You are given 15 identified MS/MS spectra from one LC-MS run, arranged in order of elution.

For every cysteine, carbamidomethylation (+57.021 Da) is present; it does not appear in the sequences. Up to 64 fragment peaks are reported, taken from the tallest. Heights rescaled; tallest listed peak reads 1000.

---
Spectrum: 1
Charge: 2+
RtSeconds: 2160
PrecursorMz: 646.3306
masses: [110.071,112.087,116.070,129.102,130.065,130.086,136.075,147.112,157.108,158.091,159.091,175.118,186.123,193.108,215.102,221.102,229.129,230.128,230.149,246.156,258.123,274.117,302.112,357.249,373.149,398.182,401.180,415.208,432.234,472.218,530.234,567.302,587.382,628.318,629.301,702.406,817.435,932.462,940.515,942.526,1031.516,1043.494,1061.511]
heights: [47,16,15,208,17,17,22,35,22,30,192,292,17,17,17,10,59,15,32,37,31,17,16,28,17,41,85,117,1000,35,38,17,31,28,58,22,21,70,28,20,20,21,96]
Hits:
- TKEDDDTLVVR as its M+1 isotope | very high, 99%
Theoretical neutral mass: 1289.6463 Da | Intensity explained: 22%
Ions assigned: 112.09 is immonium R-NH3 | 157.11 is y1-H2O | 158.09 is y1-NH3 | 175.12 is y1 | 230.15 is b2 | 587.38 is y5 | 702.41 is y6 | 817.44 is y7 | 932.46 is y8 | 1043.49 is y9-H2O | 1061.51 is y9

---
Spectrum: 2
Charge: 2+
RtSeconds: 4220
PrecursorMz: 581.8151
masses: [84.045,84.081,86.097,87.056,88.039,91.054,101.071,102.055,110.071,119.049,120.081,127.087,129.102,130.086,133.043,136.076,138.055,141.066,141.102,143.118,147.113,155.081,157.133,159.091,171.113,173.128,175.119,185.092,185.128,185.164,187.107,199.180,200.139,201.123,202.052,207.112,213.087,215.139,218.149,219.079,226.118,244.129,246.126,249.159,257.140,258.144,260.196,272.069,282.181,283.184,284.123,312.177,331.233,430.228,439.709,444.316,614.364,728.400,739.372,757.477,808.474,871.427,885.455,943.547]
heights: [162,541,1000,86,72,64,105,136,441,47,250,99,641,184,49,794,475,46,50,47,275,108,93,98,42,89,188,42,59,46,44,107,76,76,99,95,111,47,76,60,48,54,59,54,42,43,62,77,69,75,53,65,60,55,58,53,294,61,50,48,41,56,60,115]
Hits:
- AM(+15.99)GEELAIAIK as its M+1 isotope | high, 90%
Theoretical neutral mass: 1160.6111 Da | Intensity explained: 39% | Protein match: Eukaryotic translation initiation factor 5A (MEDL_1677, A0A8S3PS95) | Residues: 163-173
Ions assigned: 84.05 is immonium E-H2O | 84.08 is immonium K-NH3 | 86.10 is immonium L/I | 102.06 is immonium E | 129.10 is y1-H2O | 130.09 is y1-NH3 | 147.11 is y1 | 155.08 is b2-CH4SO | 219.08 is b2 | 260.20 is y2 | 331.23 is y3 | 444.32 is y4 | 757.48 is y7 | 943.55 is y9

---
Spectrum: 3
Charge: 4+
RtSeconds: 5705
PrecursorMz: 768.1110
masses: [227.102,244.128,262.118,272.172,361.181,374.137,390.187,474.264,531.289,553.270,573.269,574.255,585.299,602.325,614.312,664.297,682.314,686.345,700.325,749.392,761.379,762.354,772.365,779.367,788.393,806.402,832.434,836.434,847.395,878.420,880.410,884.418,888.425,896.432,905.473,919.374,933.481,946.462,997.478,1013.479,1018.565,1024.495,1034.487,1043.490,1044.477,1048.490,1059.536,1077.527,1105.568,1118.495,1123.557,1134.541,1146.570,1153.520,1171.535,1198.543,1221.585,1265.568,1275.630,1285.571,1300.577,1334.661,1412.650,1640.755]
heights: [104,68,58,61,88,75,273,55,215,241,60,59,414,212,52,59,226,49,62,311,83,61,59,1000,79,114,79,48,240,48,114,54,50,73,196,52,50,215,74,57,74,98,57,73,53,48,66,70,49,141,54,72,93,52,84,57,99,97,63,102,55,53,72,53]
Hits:
- KAPEM(+15.99)LSTEDFFLDKEGAYTPEQSYR as its M+1 isotope | very high, 98%
Theoretical neutral mass: 3067.4121 Da | Intensity explained: 41% | Protein match: Uncharacterized protein (MEDL_12583, A0A8S3QXK3) | Residues: 168-193
Ions assigned: 374.14 is internal PEM(+15.99) | 390.19 is y6++ | 553.27 is y4 | 573.27 is b5 | 574.26 is internal PEM(+15.99)LS | 664.30 is y5-H2O | 682.31 is y5 | 686.35 is b6 | 762.35 is y6-NH3 | 772.37 is y13++ | 779.37 is y6 | 880.41 is y7 | 1013.48 is b18++ | 1043.49 is y8 | 1118.50 is b10 | 1153.52 is y10-H2O | 1171.54 is y10 | 1265.57 is b11 | 1300.58 is y11 | 1412.65 is b12 | 1640.76 is b14

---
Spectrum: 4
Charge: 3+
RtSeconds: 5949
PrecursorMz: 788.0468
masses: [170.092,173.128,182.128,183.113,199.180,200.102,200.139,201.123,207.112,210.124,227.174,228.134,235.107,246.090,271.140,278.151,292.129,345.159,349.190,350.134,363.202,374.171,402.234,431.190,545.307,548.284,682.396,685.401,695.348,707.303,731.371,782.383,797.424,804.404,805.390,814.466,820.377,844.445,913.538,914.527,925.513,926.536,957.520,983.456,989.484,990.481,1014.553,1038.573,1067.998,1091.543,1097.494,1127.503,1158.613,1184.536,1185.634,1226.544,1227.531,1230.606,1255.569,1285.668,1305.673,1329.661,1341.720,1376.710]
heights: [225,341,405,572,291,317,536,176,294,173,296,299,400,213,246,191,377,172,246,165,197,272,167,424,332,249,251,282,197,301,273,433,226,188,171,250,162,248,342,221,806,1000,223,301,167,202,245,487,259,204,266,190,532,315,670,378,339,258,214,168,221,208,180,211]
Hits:
- QVYGLNFANKEDAESFAQAMK as its M+1 isotope | high, 90%
Theoretical neutral mass: 2360.1107 Da | Intensity explained: 25%
Ions assigned: 200.14 is a2 | 210.12 is b2-H2O | 228.13 is b2 | 271.14 is internal AQA | 278.15 is y2 | 349.19 is y3 | 363.20 is a3 | 374.17 is b3-NH3 | 431.19 is b4-NH3 | 548.28 is y5 | 695.35 is y6 | 782.38 is y7 | 804.40 is b7-H2O | 805.39 is b7-NH3 | 989.48 is b9-H2O | 990.48 is b9-NH3 | 1097.49 is y10 | 1226.54 is y11

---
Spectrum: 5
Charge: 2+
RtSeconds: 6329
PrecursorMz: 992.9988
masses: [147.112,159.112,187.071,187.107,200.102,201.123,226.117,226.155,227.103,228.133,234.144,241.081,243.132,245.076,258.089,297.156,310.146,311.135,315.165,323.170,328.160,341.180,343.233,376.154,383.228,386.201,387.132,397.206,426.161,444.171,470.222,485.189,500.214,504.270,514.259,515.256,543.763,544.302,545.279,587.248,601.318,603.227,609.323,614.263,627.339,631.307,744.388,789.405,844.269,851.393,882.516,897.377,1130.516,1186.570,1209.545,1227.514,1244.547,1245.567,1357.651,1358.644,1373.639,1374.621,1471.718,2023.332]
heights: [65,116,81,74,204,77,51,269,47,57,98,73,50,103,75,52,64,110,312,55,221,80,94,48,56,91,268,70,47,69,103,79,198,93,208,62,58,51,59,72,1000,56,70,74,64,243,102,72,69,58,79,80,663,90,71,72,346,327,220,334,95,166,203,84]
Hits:
- SVQAQILNPCEISFYSK as its M+1 isotope | very high, 99%
Theoretical neutral mass: 1982.9772 Da | Intensity explained: 46% | Protein match: VPS13A_C (MEDL_35130, A0A8S3SSJ1) | Residues: 991-1007
Ions assigned: 147.11 is y1 | 159.11 is a2 | 187.11 is b2 | 234.14 is y2 | 297.16 is b3-H2O | 315.17 is b3 | 328.16 is internal QAQ | 386.20 is b4 | 387.13 is internal PCE | 397.21 is y3 | 500.21 is internal PCEI | 514.26 is b5 | 587.25 is internal PCEIS | 609.32 is b6-H2O | 614.26 is y10-NH3++ | 627.34 is b6 | 631.31 is y5 | 744.39 is y6 | 1130.52 is y9 | 1227.51 is y10-NH3 | 1244.55 is y10 | 1357.65 is y11 | 1358.64 is y11 isotope

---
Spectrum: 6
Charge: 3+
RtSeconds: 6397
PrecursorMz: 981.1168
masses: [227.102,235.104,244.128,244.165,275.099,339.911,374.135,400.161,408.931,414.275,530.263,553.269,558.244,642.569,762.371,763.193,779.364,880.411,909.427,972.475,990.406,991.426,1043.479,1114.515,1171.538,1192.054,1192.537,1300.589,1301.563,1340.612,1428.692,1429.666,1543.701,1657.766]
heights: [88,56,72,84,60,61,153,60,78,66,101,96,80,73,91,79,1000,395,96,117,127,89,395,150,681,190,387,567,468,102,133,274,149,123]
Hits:
- APEM(+15.99)LSTEDFFLDKEGAYTPEQSYR as its M+1 isotope | high, 90%
Theoretical neutral mass: 2939.3171 Da | Intensity explained: 62% | Protein match: Uncharacterized protein (MEDL_12583, A0A8S3QXK3) | Residues: 169-193
Ions assigned: 227.10 is internal PE | 244.13 is internal DK | 374.14 is internal PEM(+15.99) | 553.27 is y4 | 779.36 is y6 | 880.41 is y7 | 990.41 is b9 | 1043.48 is y8 | 1114.52 is y9 | 1171.54 is y10 | 1192.05 is y20++ | 1300.59 is y11 | 1428.69 is y12 | 1543.70 is y13

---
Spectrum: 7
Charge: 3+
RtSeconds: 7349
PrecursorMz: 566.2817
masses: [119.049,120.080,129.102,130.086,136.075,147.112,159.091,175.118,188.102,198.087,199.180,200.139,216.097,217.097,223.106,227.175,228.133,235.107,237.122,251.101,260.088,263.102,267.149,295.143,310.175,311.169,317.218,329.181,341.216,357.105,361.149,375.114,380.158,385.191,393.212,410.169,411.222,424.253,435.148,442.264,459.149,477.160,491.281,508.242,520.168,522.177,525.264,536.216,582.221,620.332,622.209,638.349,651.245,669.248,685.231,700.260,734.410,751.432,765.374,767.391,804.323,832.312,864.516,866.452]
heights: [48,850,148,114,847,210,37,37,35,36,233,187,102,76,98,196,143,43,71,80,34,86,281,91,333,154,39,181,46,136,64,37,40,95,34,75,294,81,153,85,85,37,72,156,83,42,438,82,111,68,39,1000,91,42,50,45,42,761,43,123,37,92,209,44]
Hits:
- FFDGDSYIILNTYK as its M+1 isotope | very high, 99%
Theoretical neutral mass: 1694.8192 Da | Intensity explained: 84% | Protein match: Actin-modulator (MEDL_13851, A0A8S3QXW2) | Residues: 69-82
Ions assigned: 120.08 is immonium F | 129.10 is y1-H2O | 130.09 is y1-NH3 | 136.08 is immonium Y | 147.11 is y1 | 188.10 is internal NT-CO | 198.09 is internal NT-H2O | 199.18 is internal II-CO | 200.14 is internal LN-CO | 216.10 is internal NT | 223.11 is internal SY-CO | 227.18 is internal II | 228.13 is internal LN | 235.11 is internal FD-CO | 251.10 is internal SY | 260.09 is internal GDS | 263.10 is internal FD | 267.15 is a2 | 295.14 is b2 | 310.18 is y2 | 311.17 is internal LNT-H2O | 329.18 is internal LNT | 341.22 is internal ILN | 375.11 is internal DGDS | 393.21 is y3-H2O | 410.17 is b3 | 411.22 is y3 | 435.15 is internal FDGD | 442.26 is internal ILNT | 508.24 is y4-NH3 | 525.26 is y4 | 582.22 is b5 | 620.33 is y5-H2O | 638.35 is y5 | 669.25 is b6 | 734.41 is y6-NH3 | 751.43 is y6 | 832.31 is b7 | 864.52 is y7

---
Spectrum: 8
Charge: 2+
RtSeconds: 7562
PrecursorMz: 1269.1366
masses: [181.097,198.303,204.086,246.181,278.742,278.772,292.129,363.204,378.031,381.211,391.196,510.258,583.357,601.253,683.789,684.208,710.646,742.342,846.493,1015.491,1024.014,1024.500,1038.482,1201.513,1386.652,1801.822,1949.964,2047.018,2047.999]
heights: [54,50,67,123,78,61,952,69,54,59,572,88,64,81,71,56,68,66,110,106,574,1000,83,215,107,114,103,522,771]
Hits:
- YQVVPPSVETMTNEDLATLSDVK as its M+1 isotope | high, 85%
Theoretical neutral mass: 2535.2414 Da | Intensity explained: 52% | Protein match: Calcium uniporter protein (MEDL_48764, A0A8S3TRA9) | Residues: 32-54
Ions assigned: 246.18 is y2 | 292.13 is b2 | 363.20 is a3 | 381.21 is internal VPPS | 391.20 is b3 | 510.26 is internal PPSVE | 846.49 is y8 | 1015.49 is y19-NH3++ | 1024.01 is y19++ | 1949.96 is y18 | 2047.02 is y19

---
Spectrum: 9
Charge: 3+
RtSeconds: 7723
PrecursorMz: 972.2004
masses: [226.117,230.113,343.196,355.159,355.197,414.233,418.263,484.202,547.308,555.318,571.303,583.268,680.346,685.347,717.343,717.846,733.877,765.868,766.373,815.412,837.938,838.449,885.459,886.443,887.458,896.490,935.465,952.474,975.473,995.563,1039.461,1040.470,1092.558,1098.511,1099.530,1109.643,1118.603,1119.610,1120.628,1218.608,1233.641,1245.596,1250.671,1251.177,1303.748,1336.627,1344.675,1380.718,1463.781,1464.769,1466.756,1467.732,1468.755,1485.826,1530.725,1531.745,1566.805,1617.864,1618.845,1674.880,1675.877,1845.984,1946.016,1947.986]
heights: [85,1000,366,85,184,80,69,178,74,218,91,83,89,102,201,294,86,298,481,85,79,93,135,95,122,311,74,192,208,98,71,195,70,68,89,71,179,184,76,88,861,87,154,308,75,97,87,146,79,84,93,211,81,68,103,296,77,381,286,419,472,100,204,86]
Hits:
- TQIAPGSITVTGIGPGPEELVNQVTGHLK as its M+1 isotope | high, 90%
Theoretical neutral mass: 2912.5607 Da | Intensity explained: 39% | Protein match: peptidyl-tRNA hydrolase (MEDL_13346, A0A8S3QSN6) | Residues: 140-168
Ions assigned: 226.12 is internal APG | 230.11 is b2 | 343.20 is b3 | 355.20 is internal PGSI | 414.23 is b4 | 555.32 is y5 | 837.94 is y16++ | 896.49 is y8 | 995.56 is y9 | 1250.67 is y25++ | 1251.18 is y25++ isotope | 1463.78 is y13 | 1617.86 is y15 | 1674.88 is y16 | 1675.88 is y16 isotope | 1946.02 is y19

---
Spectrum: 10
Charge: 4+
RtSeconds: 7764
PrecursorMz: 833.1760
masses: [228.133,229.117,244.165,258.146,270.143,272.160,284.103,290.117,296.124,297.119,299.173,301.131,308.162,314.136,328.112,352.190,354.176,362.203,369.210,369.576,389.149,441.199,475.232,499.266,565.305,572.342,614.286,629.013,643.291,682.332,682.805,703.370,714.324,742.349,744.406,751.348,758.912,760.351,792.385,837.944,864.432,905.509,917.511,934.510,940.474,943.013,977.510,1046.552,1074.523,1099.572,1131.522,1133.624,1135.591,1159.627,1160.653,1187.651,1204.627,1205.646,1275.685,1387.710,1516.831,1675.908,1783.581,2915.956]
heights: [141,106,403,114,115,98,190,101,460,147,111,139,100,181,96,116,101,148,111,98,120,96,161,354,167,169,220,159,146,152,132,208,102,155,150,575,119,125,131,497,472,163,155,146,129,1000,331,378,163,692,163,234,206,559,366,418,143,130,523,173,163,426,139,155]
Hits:
- GSGGLMSAVWNAPSEPISALQANLLLHDHSQK as its M+1 isotope | high, 90%
Theoretical neutral mass: 3327.6670 Da | Intensity explained: 52% | Protein match: MTTP (MEDL_52423, A0A8S3U2B6) | Residues: 413-444
Ions assigned: 228.13 is internal NL | 258.15 is y2-NH3 | 272.16 is internal ISA | 290.12 is internal MSA | 296.12 is internal PSE-H2O | 301.13 is internal WN | 314.14 is internal PSE | 354.18 is b5-H2O | 362.20 is y3 | 369.21 is internal PISA | 499.27 is y4 | 614.29 is y5 | 629.01 is y17+++ | 643.29 is b8-H2O | 742.35 is b9-H2O | 751.35 is y6 | 758.91 is y13++ | 760.35 is b9 | 837.94 is y15++ | 864.43 is y7 | 934.51 is y17-NH3++ | 943.01 is y17++ | 977.51 is y8 | 1099.57 is y20++ | 1131.52 is b12 | 1204.63 is y10 | 1275.69 is y11 | 1516.83 is y13

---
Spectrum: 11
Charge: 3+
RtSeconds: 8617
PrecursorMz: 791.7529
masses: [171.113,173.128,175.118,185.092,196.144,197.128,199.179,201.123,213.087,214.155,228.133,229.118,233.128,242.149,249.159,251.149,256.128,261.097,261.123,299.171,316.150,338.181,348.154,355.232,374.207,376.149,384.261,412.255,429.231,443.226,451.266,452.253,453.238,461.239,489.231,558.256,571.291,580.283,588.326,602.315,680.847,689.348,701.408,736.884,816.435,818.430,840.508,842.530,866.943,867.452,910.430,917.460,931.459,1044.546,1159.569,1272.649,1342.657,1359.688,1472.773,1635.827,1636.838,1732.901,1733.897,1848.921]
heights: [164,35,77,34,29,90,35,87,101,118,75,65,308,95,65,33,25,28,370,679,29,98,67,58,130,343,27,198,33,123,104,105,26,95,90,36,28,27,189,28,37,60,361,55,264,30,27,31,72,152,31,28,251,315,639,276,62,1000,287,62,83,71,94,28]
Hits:
- AVQLIDPYISIDLDDIHIYR as its M+1 isotope | very high, 99%
Theoretical neutral mass: 2371.2424 Da | Intensity explained: 90%
Ions assigned: 171.11 is b2 | 173.13 is internal IS-CO | 175.12 is y1 | 185.09 is internal DP-CO | 201.12 is internal IS | 213.09 is internal DP | 214.16 is internal QL-CO | 228.13 is internal VQ | 229.12 is internal ID | 233.13 is internal PY-CO | 242.15 is internal QL | 251.15 is internal IH | 261.12 is internal PY | 299.17 is b3 | 316.15 is internal SID | 338.18 is y2 | 355.23 is internal QLI | 374.21 is internal PYI | 376.15 is internal DPY | 384.26 is a4 | 412.26 is b4 | 429.23 is internal ISID | 451.27 is y3 | 461.24 is internal PYIS | 489.23 is internal IDPY | 571.29 is y4-NH3 | 580.28 is y9++ | 588.33 is y4 | 689.35 is internal PYISID | 701.41 is y5 | 736.88 is y12++ | 816.44 is y6 | 818.43 is y13++ | 866.94 is y14++ | 867.45 is y14++ isotope | 931.46 is y7 | 1044.55 is y8 | 1159.57 is y9 | 1272.65 is y10 | 1342.66 is y11-NH3 | 1359.69 is y11 | 1472.77 is y12 | 1635.83 is y13 | 1636.84 is y13 isotope | 1732.90 is y14 | 1733.90 is y14 isotope

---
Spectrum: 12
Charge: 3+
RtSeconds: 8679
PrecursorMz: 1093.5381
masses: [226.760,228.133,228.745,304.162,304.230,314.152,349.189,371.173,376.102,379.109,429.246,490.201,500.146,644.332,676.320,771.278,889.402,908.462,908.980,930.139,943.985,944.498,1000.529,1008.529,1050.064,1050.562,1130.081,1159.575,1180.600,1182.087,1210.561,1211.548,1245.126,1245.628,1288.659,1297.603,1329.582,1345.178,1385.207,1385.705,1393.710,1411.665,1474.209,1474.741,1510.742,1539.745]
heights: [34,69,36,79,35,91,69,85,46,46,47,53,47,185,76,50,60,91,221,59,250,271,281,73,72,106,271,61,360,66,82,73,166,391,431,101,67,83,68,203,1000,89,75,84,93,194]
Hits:
- ISMCPLSETCVIAGTAGQVLVLQMEREER as its M+1 isotope | high, 90%
Theoretical neutral mass: 3276.5975 Da | Intensity explained: 57%
Ions assigned: 228.13 is internal QV | 304.16 is y2 | 314.15 is b3-H2O | 371.17 is internal CPL | 379.11 is internal SMC | 908.46 is y16++ | 943.99 is y17++ | 1000.53 is y18++ | 1050.06 is y19++ | 1050.56 is y19++ isotope | 1130.08 is y20++ | 1180.60 is y21++ | 1245.13 is y22++ | 1245.63 is y22++ isotope | 1345.18 is y24++ | 1385.21 is y25-NH3++ | 1385.71 is y25-NH3++ isotope | 1393.71 is y25++

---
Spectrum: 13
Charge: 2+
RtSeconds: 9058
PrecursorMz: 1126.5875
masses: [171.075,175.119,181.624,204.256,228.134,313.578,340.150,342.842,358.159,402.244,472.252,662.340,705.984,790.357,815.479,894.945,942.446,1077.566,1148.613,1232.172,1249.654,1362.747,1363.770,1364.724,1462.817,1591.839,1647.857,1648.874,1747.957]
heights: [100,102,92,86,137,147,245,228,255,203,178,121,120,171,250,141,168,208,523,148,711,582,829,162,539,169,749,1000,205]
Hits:
- ELDFVGEVITAFDLGKDQVR as its M+1 isotope | very high, 99%
Theoretical neutral mass: 2250.1532 Da | Intensity explained: 60% | Protein match: COL6A (MEDL_55985, A0A8S3UND7) | Residues: 174-193
Ions assigned: 175.12 is y1 | 228.13 is internal QV | 340.15 is b3-H2O | 358.16 is b3 | 402.24 is y3 | 790.36 is b7 | 815.48 is y7 | 1077.57 is y9 | 1148.61 is y10 | 1249.65 is y11 | 1362.75 is y12 | 1647.86 is y15 | 1648.87 is y15 isotope

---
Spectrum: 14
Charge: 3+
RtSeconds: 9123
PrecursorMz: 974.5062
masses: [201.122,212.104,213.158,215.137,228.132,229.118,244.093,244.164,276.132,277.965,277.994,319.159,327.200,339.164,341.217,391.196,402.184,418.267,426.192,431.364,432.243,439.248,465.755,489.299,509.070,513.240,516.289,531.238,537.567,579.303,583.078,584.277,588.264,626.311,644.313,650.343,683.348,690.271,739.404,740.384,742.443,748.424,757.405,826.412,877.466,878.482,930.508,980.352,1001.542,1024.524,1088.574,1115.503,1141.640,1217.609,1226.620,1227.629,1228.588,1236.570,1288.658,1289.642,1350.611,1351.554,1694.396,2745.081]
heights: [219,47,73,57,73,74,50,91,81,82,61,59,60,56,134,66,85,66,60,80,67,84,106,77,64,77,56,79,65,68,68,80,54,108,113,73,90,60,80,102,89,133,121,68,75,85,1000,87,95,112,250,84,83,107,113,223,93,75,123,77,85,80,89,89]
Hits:
- ISSQDLLLSLASEFQAESAPALCAAVTK as its M+1 isotope | high, 90%
Theoretical neutral mass: 2919.4899 Da | Intensity explained: 45% | Protein match: IPO9 (MEDL_45274, A0A8S3TUW0) | Residues: 389-416
Ions assigned: 201.12 is b2 | 229.12 is internal DL | 244.09 is internal QD | 276.13 is internal FQ | 418.27 is y4 | 465.76 is y9++ | 489.30 is y5 | 531.24 is b5 | 626.31 is b6-H2O | 644.31 is b6 | 739.40 is b7-H2O | 740.38 is b7-NH3 | 757.41 is b7 | 930.51 is y9 | 1001.54 is y10 | 1088.57 is y11 | 1141.64 is b11 | 1217.61 is y12 | 1288.66 is y13

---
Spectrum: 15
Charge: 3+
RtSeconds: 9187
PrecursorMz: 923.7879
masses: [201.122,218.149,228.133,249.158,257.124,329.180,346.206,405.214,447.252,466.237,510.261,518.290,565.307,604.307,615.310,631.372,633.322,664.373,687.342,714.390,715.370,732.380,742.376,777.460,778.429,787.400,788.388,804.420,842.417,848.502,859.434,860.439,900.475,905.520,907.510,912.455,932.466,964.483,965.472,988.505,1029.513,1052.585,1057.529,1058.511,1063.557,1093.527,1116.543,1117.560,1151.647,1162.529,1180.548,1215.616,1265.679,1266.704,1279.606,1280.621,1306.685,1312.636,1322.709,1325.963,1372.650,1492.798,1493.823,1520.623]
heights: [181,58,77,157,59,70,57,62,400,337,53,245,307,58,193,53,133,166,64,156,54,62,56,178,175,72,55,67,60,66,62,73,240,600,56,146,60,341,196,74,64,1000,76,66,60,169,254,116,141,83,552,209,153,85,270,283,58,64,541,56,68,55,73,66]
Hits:
- TVFDGIVQQSLDSVVSEGEM(+15.99)LATQAK as its M+1 isotope | high, 90%
Theoretical neutral mass: 2767.3586 Da | Intensity explained: 41% | Protein match: Exocyst complex component 7 (MEDL_54941, A0A8S3UAF4) | Residues: 320-345
Ions assigned: 201.12 is b2 | 218.15 is y2 | 329.18 is y3-NH3 | 346.21 is y3 | 447.25 is y4 | 518.29 is y5 | 615.31 is b6-H2O | 631.37 is y6 | 633.32 is b6 | 714.39 is b7-H2O | 732.38 is b7 | 860.44 is b8 | 900.48 is y9-CH4SO | 964.48 is y9 | 988.51 is b9 | 1029.51 is y10-CH4SO | 1057.53 is b10-H2O | 1058.51 is b10-NH3 | 1093.53 is y10 | 1116.54 is y21-NH3++ | 1162.53 is y11-H2O | 1180.55 is y11 | 1215.62 is y12-CH4SO | 1279.61 is y12 | 1372.65 is b13-H2O

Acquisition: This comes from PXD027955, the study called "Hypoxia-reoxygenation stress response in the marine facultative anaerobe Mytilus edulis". Organism(s): Mytilus edulis. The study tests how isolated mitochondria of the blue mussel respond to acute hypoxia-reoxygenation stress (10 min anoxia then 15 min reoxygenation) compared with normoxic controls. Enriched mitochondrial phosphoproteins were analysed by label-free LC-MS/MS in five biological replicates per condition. Sample conditions: material: digestive gland mitochondria; extract: phosphoprotein enrichment; treatment: hypoxia-reoxygenation (10 min anoxia, 15 min reoxygenation). Proteins were proteolysed with trypsin. What were the spectra measured on? Q Exactive.